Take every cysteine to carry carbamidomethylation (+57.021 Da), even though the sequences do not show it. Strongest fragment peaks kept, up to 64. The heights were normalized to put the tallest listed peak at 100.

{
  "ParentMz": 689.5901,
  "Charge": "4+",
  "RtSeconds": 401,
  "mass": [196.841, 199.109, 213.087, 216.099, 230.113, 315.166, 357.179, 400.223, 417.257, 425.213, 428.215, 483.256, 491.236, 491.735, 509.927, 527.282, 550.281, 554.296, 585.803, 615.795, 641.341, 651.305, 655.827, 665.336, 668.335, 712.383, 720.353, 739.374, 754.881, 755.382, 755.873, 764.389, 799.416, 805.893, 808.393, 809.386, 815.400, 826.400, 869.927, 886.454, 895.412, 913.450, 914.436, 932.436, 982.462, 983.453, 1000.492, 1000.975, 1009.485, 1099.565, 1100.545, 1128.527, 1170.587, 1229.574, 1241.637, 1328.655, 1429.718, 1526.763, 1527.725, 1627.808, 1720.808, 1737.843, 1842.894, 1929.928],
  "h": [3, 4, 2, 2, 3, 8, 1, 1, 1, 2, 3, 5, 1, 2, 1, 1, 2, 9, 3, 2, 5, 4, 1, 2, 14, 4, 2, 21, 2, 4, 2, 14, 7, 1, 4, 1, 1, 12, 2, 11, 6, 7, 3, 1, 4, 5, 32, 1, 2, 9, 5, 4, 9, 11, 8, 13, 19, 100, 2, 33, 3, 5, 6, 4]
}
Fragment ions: {"internal TP": 199.109, "internal DP": 213.087, "internal SQ": 216.099, "internal QT": 230.113, "b3": 315.166, "internal PTSA": 357.179, "y3-17": 400.223, "y3": 417.257, "internal PAANA": 425.213, "internal QTPT": 428.215, "b5": 483.256, "b11-18(2+)": 491.735, "internal PTSAAV": 527.282, "y10(2+)": 550.281, "b6": 554.296, "y11(2+)": 585.803, "y5": 641.341, "b7-17": 651.305, "y13-18(2+)": 655.827, "b7": 668.335, "y6": 712.383, "b8": 739.374, "y15-18(2+)": 754.881, "y15-17(2+)": 755.382, "y7": 799.416, "y16-17(2+)": 805.893, "b9-18": 808.393, "b9-17": 809.386, "b9": 826.400, "b19-17(2+)": 869.927, "y8": 886.454, "b10-18": 895.412, "b10": 913.450, "b11-18": 982.462, "b11-17": 983.453, "y9": 1000.492, "y10": 1099.565, "b12": 1128.527, "y11": 1170.587, "b13": 1229.574, "y12": 1241.637, "y13": 1328.655, "y14": 1429.718, "y15": 1526.763, "y16": 1627.808, "b19-18": 1737.843, "y18": 1842.894, "y19": 1929.928}
Peptide: KADPAANASSSQTPTSAAVNSSASHNKR, probability 99%
Formula: C110H183N39O44
Error: +1.2 ppm
Explained intensity: 90%
Bonds covered: 20 of 27
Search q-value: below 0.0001
Protein: Uncharacterized protein (SMACR_00362, A0A8S8ZJA0)
Precursor neutral mass: 2754.331 Da
Order not shown by the fragments: K1-D3, P4-A5, S11-Q12, S24-H25, N26-R28

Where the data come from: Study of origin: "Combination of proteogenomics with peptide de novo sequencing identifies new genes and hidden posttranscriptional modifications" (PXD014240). The material is from Sordaria macrospora. Sample conditions: strain: R19027 (wild type); genotype: wild type; genome: PRJNA391581; material: mycelium; time: 7 days; medium: BMM liquid medium; method: trypsin digestion, pH 8. The protease here was trypsin.